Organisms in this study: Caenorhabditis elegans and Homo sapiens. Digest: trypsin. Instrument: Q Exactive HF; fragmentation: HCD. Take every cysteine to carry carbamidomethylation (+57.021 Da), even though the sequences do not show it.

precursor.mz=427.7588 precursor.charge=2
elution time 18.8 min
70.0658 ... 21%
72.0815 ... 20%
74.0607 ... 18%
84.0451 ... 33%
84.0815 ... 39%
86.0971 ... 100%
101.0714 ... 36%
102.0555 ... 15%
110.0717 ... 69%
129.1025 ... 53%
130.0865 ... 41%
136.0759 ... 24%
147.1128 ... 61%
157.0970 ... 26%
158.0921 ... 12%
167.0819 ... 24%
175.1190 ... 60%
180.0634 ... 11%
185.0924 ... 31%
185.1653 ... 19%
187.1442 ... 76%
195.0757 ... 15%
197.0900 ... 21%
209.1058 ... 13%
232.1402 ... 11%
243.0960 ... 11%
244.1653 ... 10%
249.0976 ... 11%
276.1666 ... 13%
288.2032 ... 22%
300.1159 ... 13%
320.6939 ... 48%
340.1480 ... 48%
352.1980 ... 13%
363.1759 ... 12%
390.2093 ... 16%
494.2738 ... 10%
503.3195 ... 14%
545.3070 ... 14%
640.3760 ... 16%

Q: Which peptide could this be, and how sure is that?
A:
#1 TLHAATIK | 98%

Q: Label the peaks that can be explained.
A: 86.10 (Imm-L/I) | 187.14 (a2+) | 110.07 (Imm-H) | 147.11 (y1+) | 129.10 (y1-H2O+) | 320.69 (y6++) | 130.09 (y1-NH3+) | 84.08 (Imm-K-NH3) | 74.06 (a1+) | 640.38 (y6+) | 503.32 (y5+) | 352.20 (b3+) | 494.27 (b5+)

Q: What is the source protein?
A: Coatomer subunit beta (copb-1, Q9TYL9, Caenorhabditis elegans), residues 386 to 393.